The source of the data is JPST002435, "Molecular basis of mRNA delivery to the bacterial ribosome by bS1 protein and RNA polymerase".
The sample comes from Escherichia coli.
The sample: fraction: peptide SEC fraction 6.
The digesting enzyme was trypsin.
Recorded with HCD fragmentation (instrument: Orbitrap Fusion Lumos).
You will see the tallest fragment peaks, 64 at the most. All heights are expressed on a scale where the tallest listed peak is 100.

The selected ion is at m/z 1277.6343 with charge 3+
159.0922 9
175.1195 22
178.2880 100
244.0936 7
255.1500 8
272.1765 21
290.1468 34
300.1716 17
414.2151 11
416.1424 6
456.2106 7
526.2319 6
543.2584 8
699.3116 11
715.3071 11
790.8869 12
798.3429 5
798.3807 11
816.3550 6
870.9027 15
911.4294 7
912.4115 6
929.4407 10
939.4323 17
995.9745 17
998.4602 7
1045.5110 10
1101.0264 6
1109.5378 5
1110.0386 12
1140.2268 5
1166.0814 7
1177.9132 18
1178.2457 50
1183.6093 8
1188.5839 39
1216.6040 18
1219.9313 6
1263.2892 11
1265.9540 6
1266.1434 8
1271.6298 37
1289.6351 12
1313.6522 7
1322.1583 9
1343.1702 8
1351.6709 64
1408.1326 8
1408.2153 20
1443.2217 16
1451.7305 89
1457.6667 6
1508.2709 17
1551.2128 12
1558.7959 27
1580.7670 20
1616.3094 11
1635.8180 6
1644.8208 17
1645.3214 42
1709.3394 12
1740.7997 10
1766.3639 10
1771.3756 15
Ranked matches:
1) WLNEGDTISIGNVTLQVLHC[Carbamidomethyl]PGHTPGHVVFFDDR (prob. 99%)
PTMs: carbamidomethylation on C20; Molecular formula: C171H256N48O51S; Intensity explained: 84%; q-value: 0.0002; Protein match: Hydroxyacylglutathione hydrolase GloC (gloC, P75849); Protein positions: 110-143; Measured neutral mass: 3829.881 Da
Fragment annotation: {"y26^2+": 1451.73, "y24^2+": 1351.67, "y32^3+ isotope": 1178.25, "y30^2+ isotope": 1645.32, "y10": 1188.58, "b23^2+": 1271.63, "y2": 290.15, "y28^2+": 1558.80, "y1": 175.12, "a2": 272.18, "y25^2+": 1408.22, "y14": 1580.77, "y21^2+": 1216.60, "y32^3+": 1177.91, "y16^2+": 939.43, "y30^2+": 1644.82, "y27^2+": 1508.27, "b2": 300.17, "y17^2+": 995.97, "y26-17^2+": 1443.22, "y15^2+": 870.90, "b32^2+": 1771.38, "y19^2+ isotope": 1110.04, "y14^2+": 790.89, "y31^2+": 1709.34, "y11": 1289.64, "y6": 798.38, "b3": 414.22, "y29^2+": 1616.31, "y5": 699.31, "b6": 715.31, "y15": 1740.80, "y32^2+": 1766.36, "b8": 929.44, "y18^2+": 1045.51, "b24^2+": 1322.16, "immonium W": 159.09, "b4": 543.26, "y24-17^2+": 1343.17, "y22^2+": 1266.14, "b24-17^2+": 1313.65, "b9-18": 998.46, "y20^2+": 1166.08, "int. NE": 244.09, "b8-18": 911.43, "y19-17^2+": 1101.03, "b4-17": 526.23, "y30-18^2+": 1635.82, "b8-17": 912.41, "b7": 816.36, "int. NEGD": 416.14, "b7-18": 798.34, "y19^2+": 1109.54}